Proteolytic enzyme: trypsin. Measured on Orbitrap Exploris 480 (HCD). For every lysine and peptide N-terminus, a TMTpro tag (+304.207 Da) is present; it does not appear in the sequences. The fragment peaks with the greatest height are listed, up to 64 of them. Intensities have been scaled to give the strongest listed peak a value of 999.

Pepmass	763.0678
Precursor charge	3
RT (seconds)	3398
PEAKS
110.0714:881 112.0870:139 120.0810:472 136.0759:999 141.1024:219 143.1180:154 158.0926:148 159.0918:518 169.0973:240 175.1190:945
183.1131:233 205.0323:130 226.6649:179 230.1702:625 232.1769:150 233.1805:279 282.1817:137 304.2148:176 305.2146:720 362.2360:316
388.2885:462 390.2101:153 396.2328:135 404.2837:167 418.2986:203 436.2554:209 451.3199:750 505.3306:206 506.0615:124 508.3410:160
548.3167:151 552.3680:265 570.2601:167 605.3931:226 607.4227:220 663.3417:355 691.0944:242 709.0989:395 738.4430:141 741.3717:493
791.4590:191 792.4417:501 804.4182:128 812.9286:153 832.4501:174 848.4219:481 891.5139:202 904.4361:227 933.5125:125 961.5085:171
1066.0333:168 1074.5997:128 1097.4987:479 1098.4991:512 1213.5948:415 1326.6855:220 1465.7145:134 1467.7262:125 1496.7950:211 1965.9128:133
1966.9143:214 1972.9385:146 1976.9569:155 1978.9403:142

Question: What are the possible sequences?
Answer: GWDQGLLGMCEGEKR - very high

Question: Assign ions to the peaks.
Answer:
* 112.0870 = Imm-R-NH3
* 158.0926 = y1-NH3+
* 159.0918 = Imm-W
* 175.1190 = y1+
* 304.2148 = y2++
* 305.2146 = tag ion
* 362.2360 = b1+
* 548.3167 = b2+
* 607.4227 = y2+
* 663.3417 = b3+
* 804.4182 = y12-NH3++
* 812.9286 = y12++
* 848.4219 = b5+
* 933.5125 = a6+
* 961.5085 = b6+
* 1074.5997 = b7+
* 1213.5948 = y8+
* 1326.6855 = y9+
* 1496.7950 = y11+

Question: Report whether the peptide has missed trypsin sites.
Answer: It contains 1, located after K14.

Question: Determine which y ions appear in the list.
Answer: y1, y2, y8, y9, y11 and y12.